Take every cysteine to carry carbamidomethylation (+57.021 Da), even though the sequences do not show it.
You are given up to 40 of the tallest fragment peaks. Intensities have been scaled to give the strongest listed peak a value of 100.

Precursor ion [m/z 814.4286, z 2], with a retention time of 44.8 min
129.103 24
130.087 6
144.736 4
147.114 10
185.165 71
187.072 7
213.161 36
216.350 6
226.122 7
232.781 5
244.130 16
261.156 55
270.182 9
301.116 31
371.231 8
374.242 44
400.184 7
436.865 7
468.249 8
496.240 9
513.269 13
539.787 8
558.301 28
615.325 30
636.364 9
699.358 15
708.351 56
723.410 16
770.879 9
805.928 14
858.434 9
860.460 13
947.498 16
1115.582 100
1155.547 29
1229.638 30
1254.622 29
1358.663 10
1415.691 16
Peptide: LVGENPASHSYVLNK (0.99)
PTMs: none; Calculated monoisotopic mass: 1626.8366 Da; Error: +3.7 ppm; Protein: Bifunctional methylenetetrahydrofolate dehydrogenase/cyclohydrolase, mitochondrial (MTHFD2, P13995); Position in protein: 74-88; Species: Homo sapiens; Residues the ladder does not order: L1-V2, P6-A7
Ions assigned:
| m/z | ion |
|---|---|
| 1115.582 | y10 |
| 185.165 | a2 |
| 708.351 | y13(2+) |
| 261.156 | y2 |
| 374.242 | y3 |
| 213.161 | b2 |
| 301.116 | GEN internal |
| 1229.638 | y11 |
| 615.325 | y11(2+) |
| 1254.622 | b12 |
| 1155.547 | b11 |
| 558.301 | y10(2+) |
| 129.103 | y1-18 |
| 1415.691 | y13 |
| 947.498 | y8 |
| 244.130 | y2-17 |
| 723.410 | y6 |
| 699.358 | y13-18(2+) |
| 805.928 | precursor-17(2+) |
| 513.269 | b5 |
| 860.460 | y7 |
| 147.114 | y1 |
| 1358.663 | y12 |
| 270.182 | b3 |
| 636.364 | y5 |
| 496.240 | b5-17 |
| 400.184 | VGEN internal |
| 187.072 | GE internal |
| 130.087 | y1-17 |

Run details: Sample species: Homo sapiens. Ion dissociation was performed by HCD.